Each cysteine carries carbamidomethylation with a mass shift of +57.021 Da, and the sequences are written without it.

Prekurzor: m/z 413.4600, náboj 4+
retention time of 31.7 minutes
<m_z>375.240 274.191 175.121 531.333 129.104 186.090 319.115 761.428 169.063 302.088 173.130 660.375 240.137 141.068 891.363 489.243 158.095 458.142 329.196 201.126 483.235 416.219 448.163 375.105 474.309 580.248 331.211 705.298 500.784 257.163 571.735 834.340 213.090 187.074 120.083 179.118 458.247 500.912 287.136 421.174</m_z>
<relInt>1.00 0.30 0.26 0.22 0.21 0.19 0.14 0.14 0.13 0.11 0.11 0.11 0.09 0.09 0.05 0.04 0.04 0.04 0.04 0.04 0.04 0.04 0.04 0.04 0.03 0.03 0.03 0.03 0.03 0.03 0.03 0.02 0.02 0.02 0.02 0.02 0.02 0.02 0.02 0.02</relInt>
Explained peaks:
  158.095 y1-NH3
  169.063 internal EG-H2O
  173.130 internal VT-CO
  175.121 y1
  179.118 y3-H2O++
  187.074 internal EG
  201.126 internal VT
  257.163 y2-NH3
  274.191 y2
  375.240 y3
  416.219 internal KTEG
  474.309 y4
  531.333 y5
  660.375 y6
  761.428 y7
Leading candidate: EMCN[Deamidated]ILKTEGVTVR
Match confidence: probable, 90%
Alternative assignments: EMCNILKTEGVTVR via the M+1 peak, outside chance, 10%
Modified residues: deamidation on N4; Elemental formula: C68H119N19O24S2; Precursor mass error: -0.5 ppm; Matched intensity: 64%; Cleavages seen: 7 of 13; From protein: Glycine amidinotransferase, mitochondrial (GATM, P50440)

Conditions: Taxon: Homo sapiens. For these spectra the fragmentation method was HCD.